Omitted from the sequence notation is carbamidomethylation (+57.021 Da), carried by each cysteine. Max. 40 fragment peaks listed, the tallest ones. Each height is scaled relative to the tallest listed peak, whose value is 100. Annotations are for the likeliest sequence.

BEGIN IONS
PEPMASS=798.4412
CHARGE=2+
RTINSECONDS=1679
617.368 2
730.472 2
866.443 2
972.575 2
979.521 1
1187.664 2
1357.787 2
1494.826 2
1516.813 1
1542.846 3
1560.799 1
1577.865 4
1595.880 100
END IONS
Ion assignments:
* 617.368 = y6
* 972.575 = y9
* 1187.664 = y11
* 1357.787 = y13
* 1494.826 = y14
* 866.443 = b8
* 979.521 = b9
* 1595.880 = precursor
Leading candidate: THGISQEILSAALQK
Assignment confidence: fairly confident
Molecular formula: C69H118N20O23; Theoretical neutral mass: 1594.8679 Da; Precursor mass error: -0.0 ppm; Intensity explained: 91%; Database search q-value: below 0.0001; Order taken from the database: G3-I4, S5-Q6, E7-I8, S10-K15

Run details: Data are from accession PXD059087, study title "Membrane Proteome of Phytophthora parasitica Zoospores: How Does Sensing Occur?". The origin of the sample is Phytophthora nicotianae. Cleaved with trypsin. MS instrument: timsTOF Pro.